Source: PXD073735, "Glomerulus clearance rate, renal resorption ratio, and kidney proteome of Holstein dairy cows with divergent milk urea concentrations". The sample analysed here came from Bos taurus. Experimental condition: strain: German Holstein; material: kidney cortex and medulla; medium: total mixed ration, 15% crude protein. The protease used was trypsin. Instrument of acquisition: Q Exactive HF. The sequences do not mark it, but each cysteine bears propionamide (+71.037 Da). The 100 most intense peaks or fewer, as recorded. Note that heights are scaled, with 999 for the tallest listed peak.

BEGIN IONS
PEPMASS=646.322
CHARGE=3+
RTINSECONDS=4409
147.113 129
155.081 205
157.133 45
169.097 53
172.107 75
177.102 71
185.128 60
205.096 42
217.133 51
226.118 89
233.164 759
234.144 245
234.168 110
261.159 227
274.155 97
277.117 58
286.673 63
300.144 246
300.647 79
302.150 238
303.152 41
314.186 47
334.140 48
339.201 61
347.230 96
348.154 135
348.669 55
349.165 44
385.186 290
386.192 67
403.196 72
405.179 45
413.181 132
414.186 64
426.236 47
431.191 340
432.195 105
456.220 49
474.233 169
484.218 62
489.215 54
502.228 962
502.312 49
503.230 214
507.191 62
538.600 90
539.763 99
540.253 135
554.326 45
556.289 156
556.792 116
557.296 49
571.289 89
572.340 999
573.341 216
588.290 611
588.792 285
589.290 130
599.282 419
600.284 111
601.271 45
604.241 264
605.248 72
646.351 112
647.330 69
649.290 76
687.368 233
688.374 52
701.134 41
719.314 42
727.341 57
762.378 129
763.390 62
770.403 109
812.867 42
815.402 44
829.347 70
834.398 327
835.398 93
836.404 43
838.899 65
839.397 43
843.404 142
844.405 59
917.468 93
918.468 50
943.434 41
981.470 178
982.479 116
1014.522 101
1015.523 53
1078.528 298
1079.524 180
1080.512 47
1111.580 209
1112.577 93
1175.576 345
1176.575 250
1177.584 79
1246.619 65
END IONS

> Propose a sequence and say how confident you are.
FLPGFEAPPFM(+15.99)DPQLSK
Assignment confidence: 0.99
Other candidates: -

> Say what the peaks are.
y1 (147.113), y2 (234.144), y3 (347.230), y5 (572.340), y5 2+ (286.673), y6 (687.368), y7 (834.398), y8 (981.470), y9 (1078.528), y9 2+ (539.763), y10 (1175.576), y10 2+ (588.290), y11 (1246.619), y15 2+ (838.899), b2 (261.159), b7 (762.378), y5-H2O (554.326), y7-CH4SO (770.403), y8-CH4SO (917.468), y9-CH4SO (1014.522), y10-CH4SO (1111.580), y10-CH4SO 2+ (556.289), a2 (233.164), int PG (155.081), int AP (169.097), int GF-CO (177.102), int GF (205.096), int PQ (226.118), int FE (277.117), int PGF (302.150), int GFE (334.140), int PQL (339.201), int FEA (348.154), int GFEA (405.179), int PQLS (426.236), int PGFE (431.191), int PPFM(+15.99) (489.215), int PGFEA (502.228), int PFM(+15.99)D (507.191), int PGFEAP (599.282), int PPFM(+15.99)D (604.241), a2 isotope (234.168), int PGF isotope (303.152), int PGFE isotope (432.195), int PGFEA isotope (503.230), y10-CH4SO 2+ isotope (556.792), y10-CH4SO 2+ 2nd isotope (557.296), y5 isotope (573.341), y10 2+ isotope (588.792), y10 2+ 2nd isotope (589.290), int PGFEAP isotope (600.284), int PPFM(+15.99)D isotope (605.248), y6 isotope (688.374), y7 isotope (835.398), y7 2nd isotope (836.404), y15 2+ isotope (839.397), y8-CH4SO isotope (918.468), y8 isotope (982.479), y9-CH4SO isotope (1015.523), y9 isotope (1079.524), y10-CH4SO isotope (1112.577), y10 isotope (1176.575), y10 2nd isotope (1177.584)

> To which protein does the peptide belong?
4-hydroxyphenylpyruvate dioxygenase (HPD, Q5EA20), residues 156 to 172.

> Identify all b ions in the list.
b2 and b7.

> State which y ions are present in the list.
y1, y2, y3, y5, y6, y7, y8, y9, y10, y11 and y15.

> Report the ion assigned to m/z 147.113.
m/z 147.113 is due to y1, that is, the last residue (K), charge 1+.